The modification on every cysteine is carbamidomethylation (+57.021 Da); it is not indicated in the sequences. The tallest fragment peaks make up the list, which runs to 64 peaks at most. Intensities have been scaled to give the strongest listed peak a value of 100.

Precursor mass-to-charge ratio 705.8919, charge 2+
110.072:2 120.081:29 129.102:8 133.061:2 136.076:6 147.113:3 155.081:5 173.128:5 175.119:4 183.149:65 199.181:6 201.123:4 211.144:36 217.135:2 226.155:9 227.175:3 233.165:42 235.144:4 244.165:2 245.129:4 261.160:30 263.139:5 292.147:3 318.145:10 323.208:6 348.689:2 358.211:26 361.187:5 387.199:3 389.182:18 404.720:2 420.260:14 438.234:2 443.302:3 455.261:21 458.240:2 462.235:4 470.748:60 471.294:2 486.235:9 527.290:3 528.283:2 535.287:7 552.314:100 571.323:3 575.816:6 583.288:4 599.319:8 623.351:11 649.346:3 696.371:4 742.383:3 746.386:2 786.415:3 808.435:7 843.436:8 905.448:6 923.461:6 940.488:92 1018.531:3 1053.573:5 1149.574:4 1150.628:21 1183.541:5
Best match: LFPLPGYAPPPKN
Certainty: 99%
PTMs: none; Theoretical neutral mass: 1409.7707 Da; Mass error: -1.0 ppm; Share of listed intensity explained: 87%; Backbone bonds with an ion: 12 of 12; Source protein: E3 SUMO-protein ligase PIAS2 (PIAS2, O75928); Protein's organism: Homo sapiens; Order taken from the database: none
Marked peaks: 133.061 = y1, 455.261 = y4, 552.314 = y5, 623.351 = y6, 786.415 = y7, 843.436 = y8, 940.488 = y9, 470.748 = y9²⁺, 527.290 = y10²⁺, 575.816 = y11²⁺, 649.346 = y12²⁺, 261.160 = b2, 358.211 = b3, 471.294 = b4, 1053.573 = b10, 1150.628 = b11, 438.234 = y4-NH3, 535.287 = y5-NH3, 923.461 = y9-NH3, 462.235 = y9-NH3²⁺, 233.165 = a2, 443.302 = a4, 155.081 = internal-PG, 183.149 = internal-PL-CO, 211.144 = internal-PL, 217.135 = internal-FP-CO, 226.155 = internal-PK, 245.129 = internal-FP, 318.145 = internal-PGY, 323.208 = internal-PPK, 389.182 = internal-PGYA, 420.260 = internal-PPPK, 486.235 = internal-PGYAP, 528.283 = internal-PLPGY, 583.288 = internal-PGYAPP, 599.319 = internal-PLPGYA, 120.081 = imm(F), 136.076 = imm(Y)

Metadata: Sample: Homo sapiens. Sample conditions: material: bladder tissue; method: LC-MS/MS, Q Exactive HF. Which fragmentation method? HCD.